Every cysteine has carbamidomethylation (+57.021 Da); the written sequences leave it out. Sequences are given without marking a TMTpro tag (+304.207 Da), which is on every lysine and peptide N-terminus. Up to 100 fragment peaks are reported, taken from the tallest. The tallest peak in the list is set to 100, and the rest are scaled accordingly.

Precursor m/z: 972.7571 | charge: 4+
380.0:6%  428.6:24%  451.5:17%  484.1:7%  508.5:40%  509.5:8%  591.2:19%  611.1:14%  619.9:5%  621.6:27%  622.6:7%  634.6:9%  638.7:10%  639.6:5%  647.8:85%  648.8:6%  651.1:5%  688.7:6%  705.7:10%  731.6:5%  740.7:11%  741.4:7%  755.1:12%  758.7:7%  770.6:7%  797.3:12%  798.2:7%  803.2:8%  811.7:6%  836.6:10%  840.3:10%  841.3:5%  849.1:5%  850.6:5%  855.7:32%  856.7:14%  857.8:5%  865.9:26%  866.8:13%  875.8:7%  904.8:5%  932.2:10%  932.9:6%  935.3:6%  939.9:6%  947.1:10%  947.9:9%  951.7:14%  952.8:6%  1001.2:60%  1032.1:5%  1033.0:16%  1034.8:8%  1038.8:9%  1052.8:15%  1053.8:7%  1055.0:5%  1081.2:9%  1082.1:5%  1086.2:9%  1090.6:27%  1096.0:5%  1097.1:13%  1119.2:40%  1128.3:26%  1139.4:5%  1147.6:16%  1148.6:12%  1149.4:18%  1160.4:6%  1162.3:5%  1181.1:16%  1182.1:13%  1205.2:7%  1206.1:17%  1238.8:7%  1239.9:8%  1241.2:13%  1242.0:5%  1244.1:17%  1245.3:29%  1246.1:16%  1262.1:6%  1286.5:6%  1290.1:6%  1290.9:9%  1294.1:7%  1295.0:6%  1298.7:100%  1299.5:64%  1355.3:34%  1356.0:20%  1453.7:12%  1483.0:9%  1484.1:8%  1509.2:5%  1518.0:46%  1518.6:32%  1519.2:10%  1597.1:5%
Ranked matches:
1) TIDAMDTWEDLTELGYHLADLPVEPHLGK	0.99
Chemical formula: C163[13C]14H273N37[15N]4O54S
Monoisotopic mass: 3886.9948 Da
Error: +1.1 ppm
Bond coverage: 19 of 28
Protein's organism: Homo sapiens
Precursor neutral mass: 3886.999 Da
Residues whose order the peaks leave open: T1-D3, E9-D10, E13-G15, H17-L18, A19-D20, P22-E24
Peaks accounted for: y4²⁺ 380.0, y5²⁺ 428.6, y1 451.5, y2 508.5, y2 13C 509.5, y8²⁺ 591.2, y3 621.6, y3 13C 622.6, b3 634.6, y9²⁺ 647.8, b4 705.7, y4-H2O or y11²⁺ 740.7, y4 758.7, b5 836.6, y5 855.7, y5 13C 856.7, y13²⁺ 865.9, y14²⁺ 947.1, b6 951.7, b6 13C 952.8, b7 1052.8, b7 13C 1053.8, y17²⁺ 1097.1, y18²⁺ 1147.6, y8 1181.1, y8 13C 1182.1, b18²⁺ 1205.2, b8 1238.8, y9 1294.1, y9 13C 1295.0, b10 1483.0, b10 13C 1484.1

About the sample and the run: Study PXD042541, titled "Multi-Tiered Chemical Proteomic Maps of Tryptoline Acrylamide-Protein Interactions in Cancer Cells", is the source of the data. Sample source (organism): Homo sapiens. The digest was prepared with trypsin. Precursor fragmentation: CID. Low-resolution MS/MS; allow 0.5 m/z on fragment masses.